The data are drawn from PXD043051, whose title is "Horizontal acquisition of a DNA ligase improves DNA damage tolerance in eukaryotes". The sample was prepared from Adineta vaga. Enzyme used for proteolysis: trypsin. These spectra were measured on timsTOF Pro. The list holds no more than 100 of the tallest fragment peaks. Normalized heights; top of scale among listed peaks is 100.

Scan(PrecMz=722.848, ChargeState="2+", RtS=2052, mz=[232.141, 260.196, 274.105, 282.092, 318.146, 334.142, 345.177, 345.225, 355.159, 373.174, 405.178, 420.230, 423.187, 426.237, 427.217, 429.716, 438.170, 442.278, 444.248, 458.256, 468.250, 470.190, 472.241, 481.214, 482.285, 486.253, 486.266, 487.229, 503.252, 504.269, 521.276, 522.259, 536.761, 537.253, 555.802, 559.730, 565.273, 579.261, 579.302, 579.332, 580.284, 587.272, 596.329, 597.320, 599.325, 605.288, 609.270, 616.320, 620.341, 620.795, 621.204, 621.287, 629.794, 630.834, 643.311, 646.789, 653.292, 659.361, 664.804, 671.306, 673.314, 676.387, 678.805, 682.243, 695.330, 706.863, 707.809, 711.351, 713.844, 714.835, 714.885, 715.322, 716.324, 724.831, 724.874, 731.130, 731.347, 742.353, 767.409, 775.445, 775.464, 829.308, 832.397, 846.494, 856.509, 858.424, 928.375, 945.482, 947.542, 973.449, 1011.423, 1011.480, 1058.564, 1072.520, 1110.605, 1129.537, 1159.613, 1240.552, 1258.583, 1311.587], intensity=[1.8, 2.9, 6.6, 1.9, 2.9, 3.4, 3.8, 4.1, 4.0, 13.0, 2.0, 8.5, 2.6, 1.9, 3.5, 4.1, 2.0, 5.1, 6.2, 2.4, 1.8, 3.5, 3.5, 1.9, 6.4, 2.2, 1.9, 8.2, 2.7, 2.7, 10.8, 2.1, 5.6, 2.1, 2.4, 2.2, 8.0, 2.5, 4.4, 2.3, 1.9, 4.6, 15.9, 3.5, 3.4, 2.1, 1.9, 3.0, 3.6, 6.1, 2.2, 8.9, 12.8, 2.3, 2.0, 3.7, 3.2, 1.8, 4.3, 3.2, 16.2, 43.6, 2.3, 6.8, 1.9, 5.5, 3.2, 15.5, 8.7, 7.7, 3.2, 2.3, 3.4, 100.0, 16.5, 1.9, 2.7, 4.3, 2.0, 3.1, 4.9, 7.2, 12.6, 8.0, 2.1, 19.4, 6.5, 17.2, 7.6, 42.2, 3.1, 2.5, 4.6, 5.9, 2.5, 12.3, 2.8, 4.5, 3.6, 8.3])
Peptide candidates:
1. VSEGVDFDNHLGR | confident
Molecular formula: C61H93N19O22
Calculated monoisotopic mass: 1443.6743 Da
Share of listed intensity explained: 38%
Cleavages seen: 11 of 12
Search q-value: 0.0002
Order taken from the database: G12-R13
Matched peaks: y8 = 973.45, y7 = 858.42, y12²⁺ = 673.31, y5 = 596.33, y6 = 711.35, b4 = 373.17, y11²⁺ = 629.79, y10 = 1129.54, y11-NH3²⁺ = 621.29, prec-H2O²⁺ = 713.84, y8²⁺ = 487.23, y10²⁺ = 565.27, internal SEG = 274.11, y4 = 482.29, a5 = 444.25, y11-H2O²⁺ = 620.80, y9 = 1072.52, y9²⁺ = 536.76, b6 = 587.27, y5-NH3 = 579.30, y12-NH3²⁺ = 664.80, y7²⁺ = 429.72, y3 = 345.23, b4-H2O = 355.16, a4 = 345.18, y11 = 1258.58, b5 = 472.24, b7-H2O = 716.32, y2 = 232.14